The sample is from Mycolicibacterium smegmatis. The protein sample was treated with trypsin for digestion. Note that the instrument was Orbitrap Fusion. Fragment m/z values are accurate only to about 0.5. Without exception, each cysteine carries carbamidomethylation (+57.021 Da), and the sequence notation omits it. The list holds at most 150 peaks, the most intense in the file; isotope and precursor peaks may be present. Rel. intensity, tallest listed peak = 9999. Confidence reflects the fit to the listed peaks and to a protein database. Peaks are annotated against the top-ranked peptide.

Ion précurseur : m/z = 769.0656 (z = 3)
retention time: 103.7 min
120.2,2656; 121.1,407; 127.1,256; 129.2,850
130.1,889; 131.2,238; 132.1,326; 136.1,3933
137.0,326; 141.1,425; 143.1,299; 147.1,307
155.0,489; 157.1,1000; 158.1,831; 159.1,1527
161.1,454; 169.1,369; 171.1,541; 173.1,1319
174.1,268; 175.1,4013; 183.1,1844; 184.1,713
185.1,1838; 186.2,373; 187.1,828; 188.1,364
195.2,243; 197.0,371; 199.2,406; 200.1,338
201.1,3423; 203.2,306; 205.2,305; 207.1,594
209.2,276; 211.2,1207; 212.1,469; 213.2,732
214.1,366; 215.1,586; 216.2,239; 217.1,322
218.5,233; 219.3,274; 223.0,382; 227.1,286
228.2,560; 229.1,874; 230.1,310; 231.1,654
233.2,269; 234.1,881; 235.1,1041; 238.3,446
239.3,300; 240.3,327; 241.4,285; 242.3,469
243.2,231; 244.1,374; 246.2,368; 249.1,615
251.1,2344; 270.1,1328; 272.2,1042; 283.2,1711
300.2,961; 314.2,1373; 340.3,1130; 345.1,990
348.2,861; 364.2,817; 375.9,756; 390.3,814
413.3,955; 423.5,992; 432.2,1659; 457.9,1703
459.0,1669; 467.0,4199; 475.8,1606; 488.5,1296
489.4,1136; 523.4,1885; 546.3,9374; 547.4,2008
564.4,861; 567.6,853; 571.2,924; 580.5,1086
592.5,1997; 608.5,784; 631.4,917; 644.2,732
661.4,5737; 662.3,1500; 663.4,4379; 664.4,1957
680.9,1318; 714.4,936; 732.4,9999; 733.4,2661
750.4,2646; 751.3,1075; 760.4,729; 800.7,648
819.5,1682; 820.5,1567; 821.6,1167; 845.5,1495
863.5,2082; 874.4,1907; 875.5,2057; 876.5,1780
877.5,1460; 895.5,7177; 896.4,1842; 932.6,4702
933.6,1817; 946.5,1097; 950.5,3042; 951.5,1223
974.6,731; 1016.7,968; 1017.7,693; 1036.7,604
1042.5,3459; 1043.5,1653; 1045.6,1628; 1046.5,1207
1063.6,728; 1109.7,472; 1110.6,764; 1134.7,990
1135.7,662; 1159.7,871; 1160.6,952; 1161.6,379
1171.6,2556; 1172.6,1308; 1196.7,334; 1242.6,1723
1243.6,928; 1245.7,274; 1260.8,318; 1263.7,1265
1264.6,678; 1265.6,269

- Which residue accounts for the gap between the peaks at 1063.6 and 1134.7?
  The spacing comes out at 71.1. That corresponds to alanine (A), residue mass 71.0.

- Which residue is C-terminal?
  It is arginine (R).

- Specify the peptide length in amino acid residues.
  Peptide length = 22 residues.

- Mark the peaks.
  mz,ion
175.1,y1 +R
345.1,y3 +AV
173.1,y3^2
432.2,y4 +S
546.3,y6 +GG
661.4,y7 +D
732.4,y8 +A
895.5,y9 +Y
1042.5,y10 +F
1171.6,y11 +E
1242.6,y12 +A
251.1,b2 +LH
364.2,b3 +L
592.5,b5 +DL
663.4,b6 +A
750.4,b7 +S
863.5,b8 +L
950.5,b9 +S
475.8,b9^2
1063.6,b10 +I
1134.7,b11 +A
1263.7,b12 +E
1016.7,b20^2
714.4,y8-18
845.5,b8-18
932.6,b9-18
1045.6,b10-18
564.4,a5
136.1,Imm-Y
547.4,y6+i
662.3,y7+i
664.4,b6+i
733.4,y8+i
751.3,b7+i
896.4,y9+i
933.6,b9-18+i
951.5,b9+i
1043.5,y10+i
1046.5,b10-18+i
1135.7,b11+i
1172.6,y11+i
1243.6,y12+i
1264.6,b12+i

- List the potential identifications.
  LHLDLASLSIAEFYADGGSAVR [99%]

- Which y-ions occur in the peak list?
  y1, y3, y4, y6, y7, y8, y9, y10, y11 and y12.

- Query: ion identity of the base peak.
  The peak at m/z 732.4 is the ion y8, which here means the last 8 residues (ADGGSAVR), charge 1+.

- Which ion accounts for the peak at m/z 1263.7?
  It is b12 at m/z 1263.7: the first 12 residues (LHLDLASLSIAE), charge 1+.

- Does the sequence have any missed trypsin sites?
  Zero.